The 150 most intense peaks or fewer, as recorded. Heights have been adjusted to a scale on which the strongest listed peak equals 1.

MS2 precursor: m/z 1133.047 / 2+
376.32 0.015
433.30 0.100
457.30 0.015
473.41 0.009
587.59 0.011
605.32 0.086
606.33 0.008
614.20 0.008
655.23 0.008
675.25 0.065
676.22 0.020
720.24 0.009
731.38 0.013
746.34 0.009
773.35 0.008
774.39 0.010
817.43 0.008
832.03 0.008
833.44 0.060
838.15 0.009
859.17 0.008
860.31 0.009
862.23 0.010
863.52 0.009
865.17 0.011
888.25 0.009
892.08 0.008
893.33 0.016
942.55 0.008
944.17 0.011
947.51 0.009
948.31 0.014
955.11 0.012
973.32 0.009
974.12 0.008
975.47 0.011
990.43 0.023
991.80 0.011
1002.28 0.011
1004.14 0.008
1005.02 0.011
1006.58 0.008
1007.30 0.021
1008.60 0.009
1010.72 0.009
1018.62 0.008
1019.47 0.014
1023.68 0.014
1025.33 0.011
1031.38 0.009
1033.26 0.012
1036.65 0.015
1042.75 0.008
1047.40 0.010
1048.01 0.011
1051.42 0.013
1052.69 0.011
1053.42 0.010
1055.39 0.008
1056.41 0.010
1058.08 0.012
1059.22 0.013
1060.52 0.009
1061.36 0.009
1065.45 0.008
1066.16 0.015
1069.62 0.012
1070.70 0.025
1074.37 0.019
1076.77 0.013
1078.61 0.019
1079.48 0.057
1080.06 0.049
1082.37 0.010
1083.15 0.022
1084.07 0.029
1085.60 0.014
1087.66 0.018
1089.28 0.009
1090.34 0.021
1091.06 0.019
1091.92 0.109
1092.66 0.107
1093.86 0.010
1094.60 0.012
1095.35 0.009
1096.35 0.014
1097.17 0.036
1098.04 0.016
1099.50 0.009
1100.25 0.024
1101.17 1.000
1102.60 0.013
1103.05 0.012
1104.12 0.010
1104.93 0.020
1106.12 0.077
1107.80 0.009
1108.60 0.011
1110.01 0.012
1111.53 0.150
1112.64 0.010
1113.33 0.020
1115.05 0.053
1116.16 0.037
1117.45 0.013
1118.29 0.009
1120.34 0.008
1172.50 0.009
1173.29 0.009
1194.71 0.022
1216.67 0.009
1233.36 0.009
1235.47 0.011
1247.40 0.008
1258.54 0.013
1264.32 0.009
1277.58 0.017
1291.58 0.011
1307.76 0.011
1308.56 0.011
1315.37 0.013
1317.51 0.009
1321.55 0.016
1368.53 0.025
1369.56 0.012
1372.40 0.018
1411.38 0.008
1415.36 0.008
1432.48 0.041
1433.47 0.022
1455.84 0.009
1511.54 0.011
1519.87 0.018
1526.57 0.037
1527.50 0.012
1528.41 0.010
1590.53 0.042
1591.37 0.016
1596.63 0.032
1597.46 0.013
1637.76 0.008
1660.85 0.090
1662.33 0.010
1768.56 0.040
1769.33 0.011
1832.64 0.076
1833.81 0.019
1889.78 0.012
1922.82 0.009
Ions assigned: 433.30 is y2, 605.32 is y4, 606.33 is y4 iso1, 675.25 is b3, 676.22 is b3 iso1, 833.44 is y6, 990.43 is b6-NH3, 1007.30 is b6, 1111.53 is y8, 1112.64 is y8 iso1, 1432.48 is b9, 1433.47 is b9 iso1, 1590.53 is y12, 1591.37 is y12 iso1, 1660.85 is b11, 1832.64 is b13, 1833.81 is b13 iso1
Leading candidate: [+229.1629]-LNW[+31.9898]AFNM[+15.9949]YDLDGDGK[+229.1629]
Estimated confidence: 0.90
Monoisotopic mass: 2264.0825 Da
Explained intensity: 22%
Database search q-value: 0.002
Observed mass: 2264.079 Da

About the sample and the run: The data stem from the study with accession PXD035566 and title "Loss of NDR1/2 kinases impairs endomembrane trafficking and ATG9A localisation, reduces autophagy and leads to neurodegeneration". Sample organism: Mus musculus. Conditions of this sample: strain: C57BL/6J background; material: hippocampus; time: postnatal day 20; extract: total proteome (phospho-enrichment flow-through), high-pH reversed-phase fraction; tmt mix: 5 control and 5 Ndr1/2 double knockout hippocampi; fraction: high-pH fraction 4. Digestion of the proteins employed trypsin. Peptides were fragmented with CID and the spectra were recorded on Orbitrap Eclipse. Fragment masses are of low resolution, good to about 0.5 m/z.